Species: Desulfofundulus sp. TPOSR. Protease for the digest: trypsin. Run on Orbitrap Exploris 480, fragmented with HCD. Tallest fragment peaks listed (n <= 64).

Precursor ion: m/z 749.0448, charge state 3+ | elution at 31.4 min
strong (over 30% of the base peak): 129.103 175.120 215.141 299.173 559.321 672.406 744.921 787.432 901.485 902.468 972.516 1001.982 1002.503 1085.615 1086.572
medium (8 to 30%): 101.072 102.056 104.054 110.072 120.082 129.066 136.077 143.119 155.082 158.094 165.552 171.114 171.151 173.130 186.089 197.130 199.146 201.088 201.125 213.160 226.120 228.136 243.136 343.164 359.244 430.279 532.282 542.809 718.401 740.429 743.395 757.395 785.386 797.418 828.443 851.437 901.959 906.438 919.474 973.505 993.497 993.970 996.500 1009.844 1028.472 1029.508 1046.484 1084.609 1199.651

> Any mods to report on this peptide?
Negative.

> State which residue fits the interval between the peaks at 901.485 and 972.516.
The gap amounts to 71.031; the matching residue is alanine (A) at residue mass 71.037.

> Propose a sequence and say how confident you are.
EIAETKMQDLNANDIEAAIR, probability 99%

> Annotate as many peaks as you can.
y1 at 175.120 | y3 at 359.244 | y4 at 430.279 | y5 at 559.321 | y6 at 672.406 | y7 at 787.432 | y8 at 901.485 | y9 at 972.516 | y10 at 1086.572 | y11 at 1199.651 | y15 2+ at 851.437 | y16 2+ at 901.959 | y18 2+ at 1001.982 | b2 at 243.136 | b9 at 1046.484 | y1-NH3 at 158.094 | y18-NH3 2+ at 993.497 | b7-H2O at 785.386 | b9-H2O at 1028.472 | a1 at 102.056 | a2 at 215.141 | internal NA at 186.089 | internal AE at 201.088 | internal LN at 228.136 | internal LNA at 299.173 | internal DLN at 343.164 | immonium Q at 101.072 | immonium M at 104.054